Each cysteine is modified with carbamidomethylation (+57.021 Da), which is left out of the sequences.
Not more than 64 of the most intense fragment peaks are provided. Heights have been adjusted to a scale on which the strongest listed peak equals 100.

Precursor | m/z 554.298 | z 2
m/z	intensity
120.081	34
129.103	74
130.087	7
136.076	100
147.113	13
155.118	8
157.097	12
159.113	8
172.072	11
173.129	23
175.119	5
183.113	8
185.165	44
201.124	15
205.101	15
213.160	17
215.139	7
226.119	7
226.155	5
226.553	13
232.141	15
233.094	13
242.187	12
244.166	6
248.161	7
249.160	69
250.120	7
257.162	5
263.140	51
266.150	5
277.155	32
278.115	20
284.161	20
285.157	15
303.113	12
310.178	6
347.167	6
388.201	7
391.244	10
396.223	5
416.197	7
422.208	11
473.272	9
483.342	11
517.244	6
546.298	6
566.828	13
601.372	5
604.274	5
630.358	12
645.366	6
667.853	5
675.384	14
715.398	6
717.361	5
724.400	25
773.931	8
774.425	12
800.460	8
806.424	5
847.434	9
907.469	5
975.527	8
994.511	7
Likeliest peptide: LSTMGNLKPF 99%
Modified residues: none; Chemical formula: C50H82N12O14S; Intensity explained: 24%; Backbone bonds with an ion: 7 of 9; Protein's organism: Fervidobacterium pennivorans; Neutral mass: 1106.581 Da; Peptide ends: one end was not made by the enzyme; Residues the ladder does not order: G5-N6, P9-F10
Annotation:
ion	m/z
F immonium	120.081
a2	173.129
b2-H2O	183.113
b2	201.124
y2	263.140
b3-H2O	284.161
internal GNL	285.157
internal MGN	303.113
internal MGNL	416.197
b6	604.274
y6	675.384
b7	717.361
y7	806.424
y8	907.469
y9	994.511

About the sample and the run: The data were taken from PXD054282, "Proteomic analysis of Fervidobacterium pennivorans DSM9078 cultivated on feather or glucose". The origin of the sample is Fervidobacterium pennivorans DSM 9078. Sample conditions: strain: DSM 9078; genome: CP003260. The protease here was trypsin. Spectrometer: Orbitrap Exploris 480.